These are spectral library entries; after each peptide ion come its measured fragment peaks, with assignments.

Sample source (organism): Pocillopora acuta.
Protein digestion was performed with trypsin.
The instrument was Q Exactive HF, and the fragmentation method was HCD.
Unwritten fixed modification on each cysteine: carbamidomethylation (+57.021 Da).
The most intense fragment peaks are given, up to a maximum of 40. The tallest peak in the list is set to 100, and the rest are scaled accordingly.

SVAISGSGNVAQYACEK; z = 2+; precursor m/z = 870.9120
- 120.081,8
- 129.102,24 [y1-H2O]
- 133.043,5 [C(cam) immonium]
- 136.076,22 [Y immonium]
- 147.113,10 [y1]
- 157.133,13 [internal AI-CO]
- 159.113,23 [a2]
- 171.112,6 [internal VA]
- 175.119,11
- 185.129,9 [internal AI]
- 187.107,54 [b2]
- 201.123,6 [internal IS]
- 213.123,6
- 258.113,5
- 258.145,100 [b3]
- 272.161,8 [internal AIS]
- 304.115,22
- 327.167,6
- 343.234,7 [a4]
- 345.178,6 [internal ISGS]
- 371.229,9 [b4]
- 436.186,17 [y3]
- 452.225,6
- 502.228,7
- 507.222,23 [y4]
- 670.286,24 [y5]
- 798.347,19 [y6]
- 861.397,6
- 924.429,6
- 968.444,13 [y8]
- 1058.518,6
- 1082.502,9 [y9]
- 1083.487,6
- 1139.523,21 [y10]
- 1226.546,13 [y11]
- 1283.566,32 [y12]
- 1352.589,9 [y13-H2O]
- 1353.575,6 [y13-NH3]
- 1370.596,72 [y13]
- 1483.672,8 [y14]
Confidence: very strong